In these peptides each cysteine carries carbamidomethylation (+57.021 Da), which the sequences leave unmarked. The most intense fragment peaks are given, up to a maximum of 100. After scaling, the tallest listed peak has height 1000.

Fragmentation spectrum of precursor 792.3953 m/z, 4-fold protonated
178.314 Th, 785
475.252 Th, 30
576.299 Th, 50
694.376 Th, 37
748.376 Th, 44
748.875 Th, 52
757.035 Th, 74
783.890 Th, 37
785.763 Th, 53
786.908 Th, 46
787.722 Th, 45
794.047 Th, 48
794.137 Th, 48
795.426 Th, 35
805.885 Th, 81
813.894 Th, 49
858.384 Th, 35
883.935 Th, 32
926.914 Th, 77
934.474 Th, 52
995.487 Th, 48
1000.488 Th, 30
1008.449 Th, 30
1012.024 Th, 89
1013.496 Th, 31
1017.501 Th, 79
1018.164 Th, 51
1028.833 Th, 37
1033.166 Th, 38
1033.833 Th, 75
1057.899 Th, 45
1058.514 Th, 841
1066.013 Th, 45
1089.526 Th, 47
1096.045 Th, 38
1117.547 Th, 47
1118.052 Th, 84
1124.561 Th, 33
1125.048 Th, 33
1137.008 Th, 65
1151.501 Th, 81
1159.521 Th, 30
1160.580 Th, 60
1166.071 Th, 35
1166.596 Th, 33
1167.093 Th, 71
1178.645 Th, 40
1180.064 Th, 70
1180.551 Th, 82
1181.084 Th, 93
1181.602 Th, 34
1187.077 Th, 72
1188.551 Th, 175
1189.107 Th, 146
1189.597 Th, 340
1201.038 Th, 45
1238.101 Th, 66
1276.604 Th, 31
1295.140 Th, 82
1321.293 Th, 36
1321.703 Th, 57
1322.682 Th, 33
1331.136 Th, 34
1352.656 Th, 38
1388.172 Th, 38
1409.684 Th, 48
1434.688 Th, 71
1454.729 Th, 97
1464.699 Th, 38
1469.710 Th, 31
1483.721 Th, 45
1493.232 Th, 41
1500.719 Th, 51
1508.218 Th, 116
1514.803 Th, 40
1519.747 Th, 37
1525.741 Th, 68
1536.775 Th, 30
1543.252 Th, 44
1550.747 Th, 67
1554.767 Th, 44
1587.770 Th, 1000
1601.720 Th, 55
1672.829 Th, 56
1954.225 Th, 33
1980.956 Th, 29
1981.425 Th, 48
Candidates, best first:
#1 TLYLADTFPTNFRDSAGAM[Oxidation]KQINDYVAK, probability 90%
PTMs: oxidation on M19
Source protein: Plasma serine protease inhibitor (SERPINA5, P05154)
Observed mass: 3165.552 Da
Explained peaks:
* 694.38 = c6
* 748.38 = z14(2+)
* 748.88 = z14(2+) isotope
* 795.43 = c7
* 805.89 = z15(2+)
* 813.89 = y15(2+)
* 883.94 = z16(2+)
* 934.47 = z8
* 1013.50 = y18-H2O(2+)
* 1117.55 = c20(2+)
* 1118.05 = c20(2+) isotope
* 1187.08 = z21(2+)
* 1295.14 = c23(2+)
* 1352.66 = c24(2+)
* 1483.72 = c26(2+)
* 1672.83 = c14

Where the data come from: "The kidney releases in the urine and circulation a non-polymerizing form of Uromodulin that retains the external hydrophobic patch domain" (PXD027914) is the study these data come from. Species: Homo sapiens. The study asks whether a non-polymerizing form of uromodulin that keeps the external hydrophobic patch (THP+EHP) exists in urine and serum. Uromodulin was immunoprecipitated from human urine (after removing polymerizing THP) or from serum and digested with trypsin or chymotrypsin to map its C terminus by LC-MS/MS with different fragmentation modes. Enzyme: trypsin. The spectra were recorded with EThcD fragmentation.